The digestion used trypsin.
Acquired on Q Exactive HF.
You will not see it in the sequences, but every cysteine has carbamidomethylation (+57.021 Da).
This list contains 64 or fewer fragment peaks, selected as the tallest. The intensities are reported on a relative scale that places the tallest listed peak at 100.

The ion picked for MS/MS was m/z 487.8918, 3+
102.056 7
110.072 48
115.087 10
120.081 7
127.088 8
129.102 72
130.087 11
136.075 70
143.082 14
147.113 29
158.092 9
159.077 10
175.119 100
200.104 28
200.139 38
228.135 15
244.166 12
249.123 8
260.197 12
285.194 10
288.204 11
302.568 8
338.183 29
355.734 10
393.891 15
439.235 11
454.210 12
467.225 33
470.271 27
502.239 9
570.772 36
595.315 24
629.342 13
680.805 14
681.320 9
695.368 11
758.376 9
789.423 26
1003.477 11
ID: TGYHNMYKEYR, 99%
Mods: none
Elemental formula: C65H92N18O19S
Precursor mass error: +2.0 ppm
Cleavages seen: 9 of 10
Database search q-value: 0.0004
Measured neutral mass: 1460.654 Da
Explained peaks: y1 175.119; y2 338.183; y3 467.225; y4 595.315; y5 758.376; y7 1003.477; y7(2+) 502.239; y8(2+) 570.772; y10(2+) 680.805; y10(3+) 454.210; b2 159.077; y1-NH3 158.092; imm E 102.056; imm H 110.072; imm Y 136.075